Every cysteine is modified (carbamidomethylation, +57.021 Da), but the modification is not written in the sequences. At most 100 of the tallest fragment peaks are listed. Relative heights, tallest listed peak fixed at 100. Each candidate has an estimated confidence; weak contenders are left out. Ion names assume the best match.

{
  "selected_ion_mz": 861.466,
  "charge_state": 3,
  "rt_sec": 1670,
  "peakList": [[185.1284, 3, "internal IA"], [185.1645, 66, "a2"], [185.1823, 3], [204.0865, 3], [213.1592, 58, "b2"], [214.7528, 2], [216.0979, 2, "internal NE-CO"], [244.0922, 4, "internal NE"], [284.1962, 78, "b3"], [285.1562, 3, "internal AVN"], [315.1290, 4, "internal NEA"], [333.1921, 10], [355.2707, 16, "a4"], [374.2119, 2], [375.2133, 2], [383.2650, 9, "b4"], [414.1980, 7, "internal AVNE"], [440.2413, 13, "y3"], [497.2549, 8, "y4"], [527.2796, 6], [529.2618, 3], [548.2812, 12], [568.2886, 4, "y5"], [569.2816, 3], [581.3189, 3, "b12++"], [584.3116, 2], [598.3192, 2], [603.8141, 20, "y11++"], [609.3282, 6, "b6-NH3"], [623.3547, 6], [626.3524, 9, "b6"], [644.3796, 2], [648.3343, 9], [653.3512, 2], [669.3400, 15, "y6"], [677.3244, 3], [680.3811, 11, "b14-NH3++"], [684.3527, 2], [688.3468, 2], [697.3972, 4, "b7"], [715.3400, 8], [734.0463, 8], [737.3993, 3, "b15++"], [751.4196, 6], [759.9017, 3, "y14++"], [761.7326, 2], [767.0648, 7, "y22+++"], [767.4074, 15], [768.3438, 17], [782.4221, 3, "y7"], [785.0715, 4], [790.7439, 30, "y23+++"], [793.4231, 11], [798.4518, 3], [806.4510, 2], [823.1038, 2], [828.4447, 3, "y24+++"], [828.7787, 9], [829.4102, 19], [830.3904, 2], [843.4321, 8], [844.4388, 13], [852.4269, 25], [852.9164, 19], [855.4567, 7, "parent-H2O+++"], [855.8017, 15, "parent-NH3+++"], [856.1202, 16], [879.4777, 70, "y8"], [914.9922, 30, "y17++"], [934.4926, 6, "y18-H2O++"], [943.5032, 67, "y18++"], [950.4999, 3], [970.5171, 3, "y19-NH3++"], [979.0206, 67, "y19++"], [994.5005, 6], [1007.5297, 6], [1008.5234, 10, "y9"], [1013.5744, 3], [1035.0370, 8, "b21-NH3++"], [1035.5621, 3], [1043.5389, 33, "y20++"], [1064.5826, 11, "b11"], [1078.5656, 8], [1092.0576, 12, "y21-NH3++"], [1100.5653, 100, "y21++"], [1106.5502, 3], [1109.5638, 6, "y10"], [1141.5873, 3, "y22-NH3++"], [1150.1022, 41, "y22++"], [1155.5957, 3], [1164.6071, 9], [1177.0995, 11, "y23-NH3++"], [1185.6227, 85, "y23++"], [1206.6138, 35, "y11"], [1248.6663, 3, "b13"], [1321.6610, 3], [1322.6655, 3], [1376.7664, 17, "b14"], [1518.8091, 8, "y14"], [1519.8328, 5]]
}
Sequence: VIAVNEAGPGRPSKPTEPITAGHQR
Certainty: 99%
Next best: none
Mods: none
Molecular formula: C111H184N36O35
Calculated monoisotopic mass: 2581.3725 Da
Bond coverage: 20 of 24
Neutral mass: 2581.376 Da
Residues whose order the peaks leave open: P9-R11, H23-R25

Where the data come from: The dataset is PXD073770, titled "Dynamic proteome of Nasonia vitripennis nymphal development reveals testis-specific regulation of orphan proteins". Sample organism: Nasonia vitripennis. Enzyme used for proteolysis: trypsin. Source instrument: Q Exactive HF.